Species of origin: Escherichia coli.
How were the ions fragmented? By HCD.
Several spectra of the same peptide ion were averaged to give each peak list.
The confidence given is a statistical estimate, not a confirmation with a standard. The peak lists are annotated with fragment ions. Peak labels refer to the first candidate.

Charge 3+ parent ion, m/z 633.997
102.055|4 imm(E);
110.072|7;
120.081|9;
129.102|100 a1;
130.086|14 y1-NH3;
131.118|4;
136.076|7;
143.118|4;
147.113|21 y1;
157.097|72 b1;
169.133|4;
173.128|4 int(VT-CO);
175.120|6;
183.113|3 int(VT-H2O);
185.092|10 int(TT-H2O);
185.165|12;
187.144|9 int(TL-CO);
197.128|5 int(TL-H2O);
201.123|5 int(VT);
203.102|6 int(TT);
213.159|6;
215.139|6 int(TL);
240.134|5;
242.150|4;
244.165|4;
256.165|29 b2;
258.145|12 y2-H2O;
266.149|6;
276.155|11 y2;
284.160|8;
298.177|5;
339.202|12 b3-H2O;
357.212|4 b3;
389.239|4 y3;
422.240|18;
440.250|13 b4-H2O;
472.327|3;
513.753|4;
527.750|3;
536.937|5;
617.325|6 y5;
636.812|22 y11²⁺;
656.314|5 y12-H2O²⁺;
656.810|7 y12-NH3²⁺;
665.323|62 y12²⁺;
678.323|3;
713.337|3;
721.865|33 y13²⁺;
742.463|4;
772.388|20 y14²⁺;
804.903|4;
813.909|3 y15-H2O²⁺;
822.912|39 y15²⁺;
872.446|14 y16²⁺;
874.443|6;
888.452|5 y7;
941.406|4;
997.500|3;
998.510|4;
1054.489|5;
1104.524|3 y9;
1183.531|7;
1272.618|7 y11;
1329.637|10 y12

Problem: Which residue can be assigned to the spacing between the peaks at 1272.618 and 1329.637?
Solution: The gap amounts to 57.019; the matching residue is glycine (G) at residue mass 57.021.

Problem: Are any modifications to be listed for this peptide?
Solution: Yes, record carbamylation on the N-terminus.

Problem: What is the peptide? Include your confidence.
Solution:
  (+43.01)-IVTTLGPATDRDNNLEK	99%